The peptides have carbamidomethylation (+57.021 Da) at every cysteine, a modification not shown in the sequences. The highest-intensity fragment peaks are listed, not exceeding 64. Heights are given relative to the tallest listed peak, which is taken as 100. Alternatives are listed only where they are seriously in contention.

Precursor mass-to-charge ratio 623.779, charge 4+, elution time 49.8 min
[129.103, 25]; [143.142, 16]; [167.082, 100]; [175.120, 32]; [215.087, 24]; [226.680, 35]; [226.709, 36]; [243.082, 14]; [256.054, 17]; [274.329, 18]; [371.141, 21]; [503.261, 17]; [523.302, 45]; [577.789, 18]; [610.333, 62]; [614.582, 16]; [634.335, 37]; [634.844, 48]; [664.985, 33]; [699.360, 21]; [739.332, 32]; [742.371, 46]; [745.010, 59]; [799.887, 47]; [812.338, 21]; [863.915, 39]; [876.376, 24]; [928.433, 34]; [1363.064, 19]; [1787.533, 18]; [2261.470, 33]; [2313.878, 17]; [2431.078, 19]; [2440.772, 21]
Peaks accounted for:
- 175.12: y1
- 523.30: y4
- 610.33: y5
- 577.79: y9++
- 634.34: y10++
- 742.37: y12++
- 799.89: y13++
- 863.92: y14++
- 928.43: y15++
- 664.99: y16+++
- 243.08: b2
- 371.14: b3
- 812.34: b13++
- 876.38: b14++
- 215.09: a2
Proposed peptide: (-17.03)-QMQEHEQDSELREQMSGYKR
Confidence in the match: secure
Alternative assignments: -
Modifications: cyclisation to pyroglutamate on the N-terminus; Elemental formula: C101H158N32O38S2; Cleavages seen: 14 of 19; From protein: Serine/threonine-protein kinase TAO1 (TAOK1, Q7L7X3); Observed mass: 2491.087 Da

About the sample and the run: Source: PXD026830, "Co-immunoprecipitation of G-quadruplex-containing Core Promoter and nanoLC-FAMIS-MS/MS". This sample is of Homo sapiens origin. Experimental condition: strain: HEK293T; material: nuclear extract; extract: pull-down with biotinylated G4-containing core promoter DNA; treatment: vehicle (DMSO). Digested with trypsin. The mass spectrometer used was Orbitrap Exploris 480, with HCD as the fragmentation method.